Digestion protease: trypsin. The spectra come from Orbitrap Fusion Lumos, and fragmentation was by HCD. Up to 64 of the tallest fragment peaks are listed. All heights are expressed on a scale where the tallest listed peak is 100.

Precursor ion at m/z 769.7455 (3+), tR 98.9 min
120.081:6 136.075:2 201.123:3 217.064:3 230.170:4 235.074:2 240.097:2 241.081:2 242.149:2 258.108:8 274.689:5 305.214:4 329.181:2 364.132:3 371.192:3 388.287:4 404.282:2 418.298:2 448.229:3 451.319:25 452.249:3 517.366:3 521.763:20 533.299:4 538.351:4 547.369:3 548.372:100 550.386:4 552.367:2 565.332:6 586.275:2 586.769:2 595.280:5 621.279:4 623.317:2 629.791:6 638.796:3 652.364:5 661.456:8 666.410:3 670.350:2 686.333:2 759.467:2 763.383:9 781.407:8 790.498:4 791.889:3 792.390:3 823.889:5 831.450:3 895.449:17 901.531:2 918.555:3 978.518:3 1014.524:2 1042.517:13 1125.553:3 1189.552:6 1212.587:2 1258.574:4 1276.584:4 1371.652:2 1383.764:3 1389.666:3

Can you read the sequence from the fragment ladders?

Precursor at m/z 769.7455 and 3+, hence neutral mass 2306.215 Da.

y series, C-terminal residue first, counted from water plus a proton (19.018):
y1 451.319: +432.301 = K(+304.21)
y2 548.372: +97.053 = P
y3 661.456: +113.084 = L/I
y4 790.498: +129.042 = E
y5 918.555: +128.057 = Q
Intact peptide (MH+) less the final y ion: 1388.67 = an open gap

The b ions, taken from the N-terminus, build up from a proton (1.007):
b1 452.249: +451.242 = M(+15.99) with the terminal +304.21
b2 565.332: +113.083 = L/I
b3 652.364: +87.032 = S
b4 781.407: +129.043 = E
b5 895.449: +114.042 = N
b6 1042.517: +147.068 = F
b7 1189.552: +147.035 = M(+15.99)
b8 1276.584: +87.032 = S
b9 1389.666: +113.082 = L/I

Matched to [+304.2071]-M[+15.9949]LSENFM[+15.9949]SLQEIPK[+304.2071], 2306.215 Da calc. Caveat: nothing in these steps tells L from I.

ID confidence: 99%
Fragment annotation:
120.08	Imm-F
201.12	LS internal
217.06	M[+15.9949]S-18 internal
235.07	M[+15.9949]S internal
240.10	QE-18 internal
242.15	LQ internal
258.11	QE internal
274.69	y2^2
305.21	whole tag
329.18	SLQ internal
371.19	LQE internal
451.32	y1
452.25	b1
548.37	y2
565.33	b2
652.36	b3
661.46	y3
781.41	b4
790.50	y4
831.45	b5-64
895.45	b5
901.53	y5-17
918.56	y5
978.52	b6-64
1014.52	a6
1042.52	b6
1125.55	b7-64
1189.55	b7
1212.59	b8-64
1258.57	b8-18
1276.58	b8
1371.65	b9-18
1389.67	b9